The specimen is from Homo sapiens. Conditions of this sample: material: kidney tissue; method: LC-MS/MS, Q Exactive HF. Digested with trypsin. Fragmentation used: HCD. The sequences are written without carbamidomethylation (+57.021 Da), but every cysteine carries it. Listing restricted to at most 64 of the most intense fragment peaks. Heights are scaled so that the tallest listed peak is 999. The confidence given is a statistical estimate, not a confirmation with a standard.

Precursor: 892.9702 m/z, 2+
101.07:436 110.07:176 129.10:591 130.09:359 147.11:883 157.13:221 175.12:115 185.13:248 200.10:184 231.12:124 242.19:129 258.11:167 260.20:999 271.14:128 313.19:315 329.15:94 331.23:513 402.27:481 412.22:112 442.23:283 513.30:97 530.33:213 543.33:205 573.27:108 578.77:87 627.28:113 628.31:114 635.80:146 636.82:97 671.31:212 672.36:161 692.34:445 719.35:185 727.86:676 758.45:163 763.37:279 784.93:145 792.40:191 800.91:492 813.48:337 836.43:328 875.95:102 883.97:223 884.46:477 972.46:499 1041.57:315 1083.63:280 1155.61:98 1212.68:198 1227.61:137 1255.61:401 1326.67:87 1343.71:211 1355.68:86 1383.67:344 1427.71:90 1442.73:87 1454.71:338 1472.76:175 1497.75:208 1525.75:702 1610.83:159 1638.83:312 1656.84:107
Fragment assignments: y1+ +K at 147.11, y2+ +L at 260.20, y3+ +A at 331.23, y4+ +A at 402.27, y5+ +Q at 530.33, y8+ +PSV at 813.48, y10+ +NR at 1083.63, y11+ +E at 1212.68, y12+ +M at 1343.71, y12++ at 672.36, y13+ +Q[+0.9840] at 1472.76, y14++ +Q at 800.91, y15++ +A at 836.43, b2+ +LA at 185.13, b3+ +Q at 313.19, b4+ +Q[+0.9840] at 442.23, b5+ +M at 573.27, b8+ +ENR at 972.46, b10++ +PS at 578.77, b11+ +V at 1255.61, b11++ at 628.31, b12+ +Q at 1383.67, b12++ at 692.34, b13+ +A at 1454.71, b13++ at 727.86, b14+ +A at 1525.75, b14++ at 763.37, b15+ +L at 1638.83, y1-H2O+ at 129.10, y1-NH3+ at 130.09, y2-H2O+ at 242.19, y5-NH3+ at 513.30, y14-NH3++ at 792.40, b13-NH3++ at 719.35, a2+ at 157.13, a11+ at 1227.61, a12+ at 1355.68, a14+ at 1497.75, a15+ at 1610.83, prec-H2O++ at 883.97, prec-NH3++ at 884.46, AQ internal at 200.10, QQ[+0.9840] internal at 258.11, QAA internal at 271.14, AQQ[+0.9840] internal at 329.15, PSVQ internal at 412.22, imm(Q) at 101.07
Top candidate: LAQQ[+0.9840]MENRPSVQAALK - confident, 99%
Theoretical neutral mass: 1783.9251 Da
Error: +0.4 ppm
Share of listed intensity explained: 86%
Source protein: Chromatin target of PRMT1 protein (CHTOP, Q9Y3Y2)
Residues: 55-70
Taxon: Homo sapiens
Stretches of unproven order: N7-R8, P9-S10